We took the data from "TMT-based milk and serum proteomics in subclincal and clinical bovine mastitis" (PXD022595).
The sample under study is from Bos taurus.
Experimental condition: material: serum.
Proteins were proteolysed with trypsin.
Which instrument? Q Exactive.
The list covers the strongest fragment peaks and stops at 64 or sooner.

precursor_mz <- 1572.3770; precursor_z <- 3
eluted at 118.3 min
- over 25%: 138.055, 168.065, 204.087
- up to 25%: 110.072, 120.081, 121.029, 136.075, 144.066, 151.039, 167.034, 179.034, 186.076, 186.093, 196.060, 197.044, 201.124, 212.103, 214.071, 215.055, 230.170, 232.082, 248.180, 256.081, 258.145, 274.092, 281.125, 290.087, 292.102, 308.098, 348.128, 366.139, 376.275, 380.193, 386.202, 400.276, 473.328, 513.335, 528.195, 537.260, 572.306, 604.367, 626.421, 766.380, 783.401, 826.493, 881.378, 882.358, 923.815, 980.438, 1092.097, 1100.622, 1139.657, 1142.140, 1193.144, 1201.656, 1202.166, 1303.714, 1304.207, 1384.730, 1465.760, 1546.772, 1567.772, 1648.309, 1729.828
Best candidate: (+229.16)-GLGFNLTELAEAEIHK(+229.16) with an N-glycan of about 2515 Da, composition not settled
Conf.: highly likely, 90%
Interpreted peaks: 110.072 is imm(H); 120.081 is imm(F); 138.055 is HexNAc fragment; 144.066 is HexNAc fragment; 168.065 is HexNAc-2H2O; 186.076 is HexNAc-H2O; 204.087 is HexNAc; 230.170 is intact tag; 366.139 is HexHexNAc; 376.275 is y1; 380.193 is internal EIH; 400.276 is b2; 513.335 is y2; 528.195 is Hex2HexNAc; 604.367 is b4; 626.421 is y3; 826.493 is y5; 1100.622 is Y0++; 1139.657 is y8; 1202.166 is Y1++; 1303.714 is Y2++; 1304.207 is Y2++ isotope; 1384.730 is Y3++; 1465.760 is Y4++; 1546.772 is Y5++